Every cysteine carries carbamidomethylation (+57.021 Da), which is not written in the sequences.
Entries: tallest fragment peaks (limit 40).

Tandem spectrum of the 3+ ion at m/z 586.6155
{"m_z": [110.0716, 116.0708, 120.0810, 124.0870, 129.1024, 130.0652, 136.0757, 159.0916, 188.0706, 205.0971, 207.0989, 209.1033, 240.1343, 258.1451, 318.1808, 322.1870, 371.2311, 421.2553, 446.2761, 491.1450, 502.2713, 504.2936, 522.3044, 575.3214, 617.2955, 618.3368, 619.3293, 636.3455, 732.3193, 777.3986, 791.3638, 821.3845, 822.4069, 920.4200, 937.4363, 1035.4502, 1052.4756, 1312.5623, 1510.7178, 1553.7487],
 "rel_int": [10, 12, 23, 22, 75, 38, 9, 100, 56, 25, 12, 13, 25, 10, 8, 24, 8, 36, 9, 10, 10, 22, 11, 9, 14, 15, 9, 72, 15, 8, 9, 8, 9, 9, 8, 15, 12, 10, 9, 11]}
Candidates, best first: {"HGIITNWDDMEKIW": 0.99}
Elemental formula: C80H116N20O23S
Calculated mass: 1756.8243 Da
Error: +0.2 ppm
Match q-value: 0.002
Stretches of unproven order: H1-I4, W7-D8
Identified fragments:
Imm-W 159.0916
b6 636.3455
b4 421.2553
y1 205.0971
int EK-H2O 240.1343
b5-H2O 504.2936
b9-NH3 1035.4502
b6-H2O 618.3368
b9 1052.4756
b5 522.3044
b13 1553.7487
b11 1312.5623
int EK 258.1451
int MEKI 502.2713
Imm-H 110.0716
int DDME 491.1450
y3 446.2761
y4 575.3214
b8-NH3 920.4200
y6 821.3845
y2 318.1808
int EKI 371.2311

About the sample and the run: The specimen is from Mus musculus. The peptides were analyzed without enzymatic digestion. Mass spectrometer: Q Exactive.